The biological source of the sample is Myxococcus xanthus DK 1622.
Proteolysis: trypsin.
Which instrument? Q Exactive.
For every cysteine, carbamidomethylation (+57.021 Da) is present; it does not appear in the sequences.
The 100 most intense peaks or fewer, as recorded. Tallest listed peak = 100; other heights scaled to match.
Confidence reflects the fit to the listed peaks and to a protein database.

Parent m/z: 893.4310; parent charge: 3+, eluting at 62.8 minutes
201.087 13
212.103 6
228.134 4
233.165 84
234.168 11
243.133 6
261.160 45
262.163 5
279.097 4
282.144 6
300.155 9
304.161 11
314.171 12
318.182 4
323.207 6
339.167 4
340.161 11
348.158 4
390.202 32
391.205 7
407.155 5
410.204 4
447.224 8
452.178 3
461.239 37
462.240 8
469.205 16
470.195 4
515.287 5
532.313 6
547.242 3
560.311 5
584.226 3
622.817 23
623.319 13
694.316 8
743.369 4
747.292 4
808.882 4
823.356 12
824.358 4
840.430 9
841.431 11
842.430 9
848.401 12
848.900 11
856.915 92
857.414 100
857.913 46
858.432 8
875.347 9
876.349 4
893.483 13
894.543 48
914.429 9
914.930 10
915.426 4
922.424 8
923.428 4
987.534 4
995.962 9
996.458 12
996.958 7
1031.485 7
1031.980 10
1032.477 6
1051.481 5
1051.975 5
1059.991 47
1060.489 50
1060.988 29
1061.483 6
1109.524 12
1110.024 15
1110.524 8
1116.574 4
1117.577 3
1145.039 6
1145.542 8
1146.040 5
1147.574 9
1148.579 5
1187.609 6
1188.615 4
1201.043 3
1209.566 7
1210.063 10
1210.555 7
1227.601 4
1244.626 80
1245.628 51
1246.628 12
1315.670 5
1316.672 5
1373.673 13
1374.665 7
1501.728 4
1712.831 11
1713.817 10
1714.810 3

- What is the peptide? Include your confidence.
  FIEAVGAYDPNQEPPKVEFNEER
Match confidence: near certain, 99%
Close rivals: nothing close

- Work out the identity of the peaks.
  201.087,int(EA)
212.103,int(PN)
228.134,int(AVG)
233.165,a2
234.168,a2 isotope
243.133,int(IE)
261.160,b2
262.163,b2 isotope
279.097,int(YD)
282.144,int(EAV-H2O)
300.155,int(EAV)
304.161,y2
314.171,int(IEA)
323.207,int(PPK)
340.161,int(PNQ)
390.202,b3
391.205,b3 isotope
407.155,int(GAYD)
461.239,b4
462.240,b4 isotope
469.205,int(PNQE)
532.313,a5
547.242,y4
560.311,b5
622.817,y10++
623.319,y10++ isotope
694.316,y5
823.356,y6
824.358,y6 isotope
848.401,y14-NH3++
848.900,y14-NH3++ isotope
856.915,y14++
857.414,y14++ isotope
857.913,y14++ 2nd isotope
914.429,y15++
914.930,y15++ isotope
915.426,y15++ 2nd isotope
922.424,y7
923.428,y7 isotope
995.962,y16++
996.458,y16++ isotope
996.958,y16++ 2nd isotope
1031.485,y17++
1031.980,y17++ isotope
1032.477,y17++ 2nd isotope
1051.481,y18-NH3++
1051.975,y18-NH3++ isotope
1059.991,y18++
1060.489,y18++ isotope
1060.988,y18++ 2nd isotope
1061.483,y18++ 3rd isotope
1109.524,y19++
1110.024,y19++ isotope
1110.524,y19++ 2nd isotope
1145.039,y20++
1145.542,y20++ isotope
1146.040,y20++ 2nd isotope
1147.574,y9
1148.579,y9 isotope
1201.043,y21-NH3++
1209.566,y21++
1210.063,y21++ isotope
1210.555,y21++ 2nd isotope
1227.601,y10-NH3
1244.626,y10
1245.628,y10 isotope
1246.628,y10 2nd isotope
1373.673,y11
1374.665,y11 isotope
1501.728,y12
1712.831,y14

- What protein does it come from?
  Small ribosomal subunit protein bS16 (rpsP, Q1D6I5), residues 33 to 55.